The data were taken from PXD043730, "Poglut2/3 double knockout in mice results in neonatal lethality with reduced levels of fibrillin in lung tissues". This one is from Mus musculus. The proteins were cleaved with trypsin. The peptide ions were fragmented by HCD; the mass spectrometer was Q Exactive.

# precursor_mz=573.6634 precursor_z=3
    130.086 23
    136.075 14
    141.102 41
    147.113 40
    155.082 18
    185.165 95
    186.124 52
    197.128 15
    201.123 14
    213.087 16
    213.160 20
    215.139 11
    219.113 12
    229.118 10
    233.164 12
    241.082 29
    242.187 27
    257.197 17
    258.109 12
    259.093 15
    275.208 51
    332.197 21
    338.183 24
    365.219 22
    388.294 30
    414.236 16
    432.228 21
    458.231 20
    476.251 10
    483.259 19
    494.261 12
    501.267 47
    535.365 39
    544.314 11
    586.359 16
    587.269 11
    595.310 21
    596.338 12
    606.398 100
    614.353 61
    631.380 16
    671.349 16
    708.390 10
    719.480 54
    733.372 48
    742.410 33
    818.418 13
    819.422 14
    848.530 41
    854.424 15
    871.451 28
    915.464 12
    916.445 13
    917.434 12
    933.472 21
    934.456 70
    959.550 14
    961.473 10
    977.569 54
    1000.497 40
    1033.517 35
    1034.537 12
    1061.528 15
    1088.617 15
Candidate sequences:
* [+57.0215]-KVESLQEEIAFLKK 55%
* K[+57.0215]VESLQEEIAFLKK 30%
Localization is not certain.
Observed mass: 1717.968 Da
Identified fragments (top candidate): y5+ = 606.398, b5+ = 614.353, y6+ = 719.480, y8+ = 977.569, b1+ = 186.124, y2+ = 275.208, b4+ = 501.267, y7+ = 848.530, y1+ = 147.113, b8+ = 1000.497, y4+ = 535.365, b6+ = 742.410, y3+ = 388.294, internal EE-H2O = 241.082, b7+ = 871.451, internal LK = 242.187, y1-NH3+ = 130.086, internal IAF = 332.197, b4-H2O+ = 483.259, a2+ = 257.197, b3+ = 414.236, a5+ = 586.359, internal EE = 259.093, b7-NH3+ = 854.424, internal SL = 201.123, y8-H2O+ = 959.550, internal QE = 258.109, b5-H2O+ = 596.338, internal AF = 219.113, y9-H2O++ = 544.314, internal VE = 229.118